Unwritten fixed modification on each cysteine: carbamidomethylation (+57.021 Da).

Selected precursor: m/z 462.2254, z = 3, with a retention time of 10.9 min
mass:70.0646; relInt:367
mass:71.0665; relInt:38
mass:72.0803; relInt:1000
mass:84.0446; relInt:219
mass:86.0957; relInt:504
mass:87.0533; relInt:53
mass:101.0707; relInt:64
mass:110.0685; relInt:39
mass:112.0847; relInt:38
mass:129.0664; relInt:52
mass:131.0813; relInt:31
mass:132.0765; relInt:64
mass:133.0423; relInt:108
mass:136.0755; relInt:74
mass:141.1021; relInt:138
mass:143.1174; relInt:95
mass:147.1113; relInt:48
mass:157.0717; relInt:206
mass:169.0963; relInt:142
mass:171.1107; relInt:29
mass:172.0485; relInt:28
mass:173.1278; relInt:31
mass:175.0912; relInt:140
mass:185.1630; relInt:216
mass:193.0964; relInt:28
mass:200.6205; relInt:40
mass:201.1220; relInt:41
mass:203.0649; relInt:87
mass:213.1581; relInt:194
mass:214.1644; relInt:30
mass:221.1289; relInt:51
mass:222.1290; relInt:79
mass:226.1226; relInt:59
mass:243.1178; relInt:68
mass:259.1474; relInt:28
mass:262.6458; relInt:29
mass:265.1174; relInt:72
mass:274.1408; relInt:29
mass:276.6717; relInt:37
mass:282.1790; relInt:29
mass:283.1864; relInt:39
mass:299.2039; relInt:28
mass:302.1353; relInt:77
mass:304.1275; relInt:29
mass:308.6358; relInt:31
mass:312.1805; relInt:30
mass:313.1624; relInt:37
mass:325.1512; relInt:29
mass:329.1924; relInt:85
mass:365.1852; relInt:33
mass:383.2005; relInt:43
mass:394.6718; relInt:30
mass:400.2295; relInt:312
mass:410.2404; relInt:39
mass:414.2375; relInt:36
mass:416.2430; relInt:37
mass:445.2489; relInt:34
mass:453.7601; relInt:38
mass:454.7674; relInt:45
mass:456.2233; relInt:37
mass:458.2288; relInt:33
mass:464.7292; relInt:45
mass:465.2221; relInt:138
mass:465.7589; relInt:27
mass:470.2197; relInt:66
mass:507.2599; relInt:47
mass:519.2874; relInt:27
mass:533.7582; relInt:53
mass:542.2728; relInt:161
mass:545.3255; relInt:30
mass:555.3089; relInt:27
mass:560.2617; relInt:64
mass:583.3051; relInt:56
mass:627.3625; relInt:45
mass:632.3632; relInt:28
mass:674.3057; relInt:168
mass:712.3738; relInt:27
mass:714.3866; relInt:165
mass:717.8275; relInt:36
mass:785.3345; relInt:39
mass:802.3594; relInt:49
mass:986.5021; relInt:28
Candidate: SDVPALQNCPQR 0.99
Modified residues: only the fixed ones; Molecular formula: C56H93N19O20S; Monoisotopic mass: 1383.6565 Da; Mass error: -1.5 ppm; Matched intensity: 57%; Bond coverage: 8 of 11; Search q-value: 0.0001; Observed mass: 1383.654 Da; Order not shown by the fragments: S1-D2, P10-R12
Matched peaks:
* 70.06 = immonium P
* 71.07 = immonium P M+1
* 72.08 = immonium V
* 84.04 = immonium Q-NH3
* 86.10 = immonium L/I
* 101.07 = immonium Q
* 133.04 = immonium C(cam)
* 141.10 = PA-CO internal
* 169.10 = PA internal
* 200.62 = y3++
* 203.06 = b2
* 274.14 = a3
* 282.18 = PAL internal
* 302.14 = b3
* 383.20 = y3-NH3
* 400.23 = y3
* 410.24 = PALQ internal
* 456.22 = prec-H2O+++
* 458.23 = y7++
* 470.22 = b5
* 533.76 = y9-NH3++
* 542.27 = y9++
* 560.26 = y4
* 583.31 = b6
* 674.31 = y5
* 785.33 = y6-NH3
* 802.36 = y6
* 986.50 = y8

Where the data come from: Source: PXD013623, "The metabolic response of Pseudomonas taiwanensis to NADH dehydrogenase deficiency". This sample is of Pseudomonas taiwanensis origin. Protease: trypsin. Instrument = 6550 iFunnel Q-TOF LC/MS.